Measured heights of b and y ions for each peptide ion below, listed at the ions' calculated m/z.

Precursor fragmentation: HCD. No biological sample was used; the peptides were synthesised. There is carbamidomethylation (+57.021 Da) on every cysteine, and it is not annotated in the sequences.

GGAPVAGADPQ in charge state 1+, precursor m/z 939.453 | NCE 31
244.129  100 y2
283.140  11 b4
359.156  23 y3
382.208  32 b5
453.246  39 b6
510.267  15 b7
558.252  18 y6
581.304  35 b8
696.331  33 b9
754.373  19 y8

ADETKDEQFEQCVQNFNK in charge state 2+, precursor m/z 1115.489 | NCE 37
147.113  40 y1
187.071  99 b2
261.156  100 y2
316.114  62 b3
408.224  48 y3
417.162  49 b4
522.267  67 y4
650.326  50 y5
660.284  71 b6
749.394  32 y6
789.326  50 b7
909.425  30 y7
917.385  19 b8
1037.483  25 y8
1064.453  20 b9
1166.526  27 y9
1313.594  25 y10

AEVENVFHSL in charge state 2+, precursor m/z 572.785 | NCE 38
110.071  41 immonium H
132.102  8 y1
201.087  100 b2
219.134  6 y2
300.155  9 b3
356.193  61 y3
429.198  2 b4
503.261  22 y4
602.330  5 y5
716.373  12 y6
845.415  12 y7
944.484  7 y8

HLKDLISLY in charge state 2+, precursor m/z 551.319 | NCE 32
182.081  100 y1
251.150  47 b2
295.165  60 y2
304.182  6 b5(2+)
360.724  10 b6(2+)
379.245  6 b3
382.197  7 y3
404.240  34 b7(2+)
460.782  23 b8(2+)
494.272  16 b4
495.281  4 y4
607.356  49 b5
608.365  10 y5
720.440  61 b6
807.472  91 b7
851.487  9 y7
920.556  16 b8
964.571  5 y8

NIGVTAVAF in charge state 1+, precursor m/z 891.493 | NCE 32
166.086  8 y1
228.134  98 b2
237.123  14 y2
285.156  100 b3
336.192  6 y3
384.224  25 b4
485.272  18 b5
556.309  54 b6
655.377  21 b7

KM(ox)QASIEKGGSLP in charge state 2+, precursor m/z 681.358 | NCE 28
116.071  29 y1
229.155  12 y2
276.138  17 b2
404.196  4 b3
475.233  12 b4
523.769  4 b10(2+)
562.265  8 b5
567.285  12 b11(2+)
617.311  8 y12(2+)
623.827  100 b12(2+)
675.349  25 b6
687.367  8 y7
804.392  25 b7
887.483  8 y9
932.487  12 b8
958.520  4 y10
1086.579  8 y11
1133.562  8 b11
1233.614  8 y12
1246.646  4 b12

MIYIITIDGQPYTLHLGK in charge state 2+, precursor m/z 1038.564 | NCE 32
147.113  2 y1
204.134  6 y2
245.132  56 b2
317.218  8 y3
408.195  100 b3
454.277  28 y4
521.279  36 b4
567.361  9 y5
634.363  7 b5
668.409  10 y6
735.411  4 b6
778.428  1 y14(2+)
831.472  3 y7
928.525  40 y8
1113.605  22 y10
1228.632  26 y11
1341.716  12 y12
1442.764  30 y13
1555.848  15 y14
1668.932  4 y15
1831.995  2 y16

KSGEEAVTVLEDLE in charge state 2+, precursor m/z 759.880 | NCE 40
148.060  100 y1
216.134  7 b2
261.145  60 y2
376.171  4 y3
401.701  13 b8(2+)
402.198  14 b4
531.241  26 b5
572.298  5 b11(2+)
602.278  50 b6
701.346  77 b7
802.394  73 b8
901.463  90 b9
1014.547  18 b10
1258.616  12 b12